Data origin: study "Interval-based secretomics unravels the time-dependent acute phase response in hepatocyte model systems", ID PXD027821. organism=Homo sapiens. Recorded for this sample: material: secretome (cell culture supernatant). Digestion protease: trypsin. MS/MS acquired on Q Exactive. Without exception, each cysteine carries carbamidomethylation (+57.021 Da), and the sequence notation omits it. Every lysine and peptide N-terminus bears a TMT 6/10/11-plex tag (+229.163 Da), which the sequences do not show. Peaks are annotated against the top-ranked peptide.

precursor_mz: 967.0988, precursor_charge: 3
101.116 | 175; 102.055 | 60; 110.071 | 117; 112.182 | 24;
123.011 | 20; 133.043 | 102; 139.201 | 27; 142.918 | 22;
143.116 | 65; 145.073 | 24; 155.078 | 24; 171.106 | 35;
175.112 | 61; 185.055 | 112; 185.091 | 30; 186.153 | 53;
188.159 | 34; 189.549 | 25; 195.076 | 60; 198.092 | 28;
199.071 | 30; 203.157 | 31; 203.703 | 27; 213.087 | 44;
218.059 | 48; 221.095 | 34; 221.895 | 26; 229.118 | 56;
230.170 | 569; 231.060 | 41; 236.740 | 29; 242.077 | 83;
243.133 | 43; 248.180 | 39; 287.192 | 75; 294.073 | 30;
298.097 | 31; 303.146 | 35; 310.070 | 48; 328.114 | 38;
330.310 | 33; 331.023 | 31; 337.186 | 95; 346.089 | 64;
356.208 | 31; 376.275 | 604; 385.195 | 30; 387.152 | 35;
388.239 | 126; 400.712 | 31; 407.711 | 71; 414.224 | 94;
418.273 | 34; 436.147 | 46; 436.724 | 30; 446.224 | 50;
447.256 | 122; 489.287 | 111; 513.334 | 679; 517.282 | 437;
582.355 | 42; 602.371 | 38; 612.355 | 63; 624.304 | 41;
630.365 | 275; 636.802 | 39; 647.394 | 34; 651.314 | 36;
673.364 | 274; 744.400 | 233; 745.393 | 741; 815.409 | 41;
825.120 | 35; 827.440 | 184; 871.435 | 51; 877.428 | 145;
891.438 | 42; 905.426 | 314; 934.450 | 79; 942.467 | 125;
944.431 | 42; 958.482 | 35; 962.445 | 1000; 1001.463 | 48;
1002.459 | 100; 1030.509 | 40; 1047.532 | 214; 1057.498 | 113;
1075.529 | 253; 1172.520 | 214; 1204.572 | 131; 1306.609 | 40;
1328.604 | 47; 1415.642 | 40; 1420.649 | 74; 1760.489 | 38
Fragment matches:
y1 +K 376.275
y2 +H 513.334
y3 +C 673.364
y3²⁺ 337.186
y4 +A 744.400
y5 +M(ox) 891.438
y5²⁺ 446.224
b1 +G 287.192
b2 +T 388.239
b3 +E 517.282
b4 +L 630.365
b5 +D 745.393
b6 +C 905.426
b7 +G 962.445
b8 +I 1075.529
b9 +E 1204.572
b11 +TD 1420.649
y5-CH4SO 827.440
y5-CH4SO²⁺ 414.224
y6-CH4SO 942.467
y7-CH4SO 1057.498
y8-CH4SO 1172.520
y10-CH4SO 1328.604
y11-CH4SO 1415.642
b4-H2O 612.355
b7-H2O 944.431
a3 489.287
a4 602.371
a6 877.428
a7 934.450
a8 1047.532
internal CG 218.059
internal LD 229.118
internal DD 231.060
internal EL 243.133
internal CH 298.097
internal DDD 346.089
internal GVDD 387.152
immonium E 102.055
immonium H 110.071
immonium C(cam) 133.043
whole tag 230.170
Peptide: GTELDCGIETDSGVDDDM(ox)ACHK (99%)
Modifications: oxidation on M18
Calculated monoisotopic mass: 2898.2723 Da
Matched intensity: 77%
Bonds covered: 15 of 21
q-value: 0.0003
Organism: Homo sapiens